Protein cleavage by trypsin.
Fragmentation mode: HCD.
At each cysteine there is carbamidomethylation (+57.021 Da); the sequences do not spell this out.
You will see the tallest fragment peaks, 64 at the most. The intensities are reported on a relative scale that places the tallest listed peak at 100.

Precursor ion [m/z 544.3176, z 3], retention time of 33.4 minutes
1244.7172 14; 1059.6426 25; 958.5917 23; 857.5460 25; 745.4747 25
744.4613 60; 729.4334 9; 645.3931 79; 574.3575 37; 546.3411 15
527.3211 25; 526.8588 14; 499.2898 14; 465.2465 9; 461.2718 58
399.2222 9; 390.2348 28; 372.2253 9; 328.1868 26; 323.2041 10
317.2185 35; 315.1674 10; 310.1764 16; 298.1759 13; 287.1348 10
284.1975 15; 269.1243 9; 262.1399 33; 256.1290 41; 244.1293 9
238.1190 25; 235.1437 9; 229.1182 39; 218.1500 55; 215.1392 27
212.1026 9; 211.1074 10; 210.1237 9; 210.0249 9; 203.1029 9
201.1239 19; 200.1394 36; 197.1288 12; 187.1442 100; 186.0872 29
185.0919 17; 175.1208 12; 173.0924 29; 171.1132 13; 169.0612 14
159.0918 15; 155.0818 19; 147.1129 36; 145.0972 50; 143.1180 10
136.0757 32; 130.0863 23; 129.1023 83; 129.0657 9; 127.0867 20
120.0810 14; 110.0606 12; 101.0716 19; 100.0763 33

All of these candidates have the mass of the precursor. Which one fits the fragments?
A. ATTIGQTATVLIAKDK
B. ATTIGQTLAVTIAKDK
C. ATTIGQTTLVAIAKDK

C

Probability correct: 99%
Annotated peaks:
- 129.1023: y1-H2O+
- 645.3931: y6+
- 744.4613: y7+
- 461.2718: y4+
- 145.0972: a2+
- 256.1290: b3-H2O+
- 574.3575: y5+
- 147.1129: y1+
- 262.1399: y2+
- 173.0924: b2+
- 390.2348: y3+
- 857.5460: y8+
- 1059.6426: y10+
- 958.5917: y9+
- 130.0863: y1-NH3+
- 101.0716: imm Q
- 155.0818: b2-H2O+
- 284.1975: internal LVA
- 1244.7172: y12+
- 323.2041: y6++
- 315.1674: internal AKD
- 287.1348: internal GQT
- 372.2253: y3-H2O+
- 244.1293: y2-H2O+
- 269.1243: internal GQT-H2O